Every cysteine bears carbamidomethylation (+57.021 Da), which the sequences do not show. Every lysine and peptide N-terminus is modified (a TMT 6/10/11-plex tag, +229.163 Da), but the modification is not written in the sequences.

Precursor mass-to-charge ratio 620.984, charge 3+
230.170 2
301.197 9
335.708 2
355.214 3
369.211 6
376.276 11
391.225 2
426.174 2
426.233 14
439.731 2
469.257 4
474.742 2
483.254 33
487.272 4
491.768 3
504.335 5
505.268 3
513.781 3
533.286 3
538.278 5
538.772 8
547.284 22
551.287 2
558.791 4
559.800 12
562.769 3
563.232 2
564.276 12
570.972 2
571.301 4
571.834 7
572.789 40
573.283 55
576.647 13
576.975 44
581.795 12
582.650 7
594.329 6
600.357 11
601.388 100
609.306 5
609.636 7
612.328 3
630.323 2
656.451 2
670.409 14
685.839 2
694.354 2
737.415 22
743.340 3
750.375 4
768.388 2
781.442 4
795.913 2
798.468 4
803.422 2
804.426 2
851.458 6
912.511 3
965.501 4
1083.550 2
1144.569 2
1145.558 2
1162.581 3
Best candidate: EQIHNNQS[Phospho]PQK (0.99)
Calculated mass: 1859.9297 Da | Explained intensity: 56% | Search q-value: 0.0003 | Source protein: Rhoptry protein ROP14 (PF3D7_0613300, C6KSX6) | Taxon: Plasmodium falciparum
Fragment matches: 230.170 is cleaved tag, 301.197 is y3++, 335.708 is y4-H3PO4++, 369.211 is b4++, 376.276 is y1+, 426.233 is b5++, 469.257 is b2-H2O+, 474.742 is b6-NH3++, 483.254 is b6++, 487.272 is b2+, 504.335 is y2+, 513.781 is y7-H3PO4++, 538.278 is b7-H2O++, 538.772 is b7-NH3++, 547.284 is b7++, 562.769 is y7++, 581.795 is b8-H3PO4++, 600.357 is b3+, 601.388 is y3+, 630.323 is b9-H3PO4++, 670.409 is y4-H3PO4+, 694.354 is b10-H3PO4++, 737.415 is b4+, 743.340 is b10++, 750.375 is y4-H2O+, 768.388 is y4+, 798.468 is y5-H3PO4+, 851.458 is b5+, 912.511 is y6-H3PO4+, 965.501 is b6+, 1162.581 is b8-H3PO4+

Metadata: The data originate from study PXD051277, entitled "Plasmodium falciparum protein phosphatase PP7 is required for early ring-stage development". Species of origin: Plasmodium falciparum 3D7. enzyme=trypsin. The instrument was Orbitrap Eclipse, and the fragmentation method was CID.